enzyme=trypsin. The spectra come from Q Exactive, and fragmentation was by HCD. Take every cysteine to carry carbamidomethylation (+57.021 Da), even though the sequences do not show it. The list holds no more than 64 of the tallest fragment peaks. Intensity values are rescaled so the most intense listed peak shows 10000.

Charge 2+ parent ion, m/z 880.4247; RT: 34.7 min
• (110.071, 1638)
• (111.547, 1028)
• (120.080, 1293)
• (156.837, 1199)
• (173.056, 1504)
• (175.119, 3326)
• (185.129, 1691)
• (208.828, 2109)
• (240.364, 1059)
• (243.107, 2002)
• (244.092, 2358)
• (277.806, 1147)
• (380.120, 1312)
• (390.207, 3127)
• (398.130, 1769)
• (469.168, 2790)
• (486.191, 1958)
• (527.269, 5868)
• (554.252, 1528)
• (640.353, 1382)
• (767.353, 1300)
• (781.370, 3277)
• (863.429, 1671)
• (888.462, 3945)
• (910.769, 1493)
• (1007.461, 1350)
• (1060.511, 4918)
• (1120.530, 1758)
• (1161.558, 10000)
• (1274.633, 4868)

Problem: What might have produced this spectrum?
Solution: DGAGNALTGDTFLHNTR
How sure: near certain, 99%

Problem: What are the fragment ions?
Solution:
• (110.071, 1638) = Imm-H
• (111.547, 1028) = ?
• (120.080, 1293) = Imm-F
• (156.837, 1199) = ?
• (173.056, 1504) = b2
• (175.119, 3326) = y1
• (185.129, 1691) = internal AL
• (208.828, 2109) = ?
• (240.364, 1059) = ?
• (243.107, 2002) = internal AGN
• (244.092, 2358) = b3
• (277.806, 1147) = ?
• (380.120, 1312) = ?
• (390.207, 3127) = y3
• (398.130, 1769) = b5-NH3
• (469.168, 2790) = b6-NH3
• (486.191, 1958) = b6
• (527.269, 5868) = y4
• (554.252, 1528) = ?
• (640.353, 1382) = y5
• (767.353, 1300) = ?
• (781.370, 3277) = ?
• (863.429, 1671) = ?
• (888.462, 3945) = y7
• (910.769, 1493) = ?
• (1007.461, 1350) = ?
• (1060.511, 4918) = y9
• (1120.530, 1758) = ?
• (1161.558, 10000) = y10
• (1274.633, 4868) = y11

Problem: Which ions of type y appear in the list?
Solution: y1, y3, y4, y5, y7, y9, y10 and y11.

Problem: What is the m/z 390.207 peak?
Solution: Peak at m/z 390.207, assigned y3: the last 3 residues (NTR), charge 1+.

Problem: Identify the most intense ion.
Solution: m/z 1161.558, ion y10, the last 10 residues (TGDTFLHNTR), charge 1+.

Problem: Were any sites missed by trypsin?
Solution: None.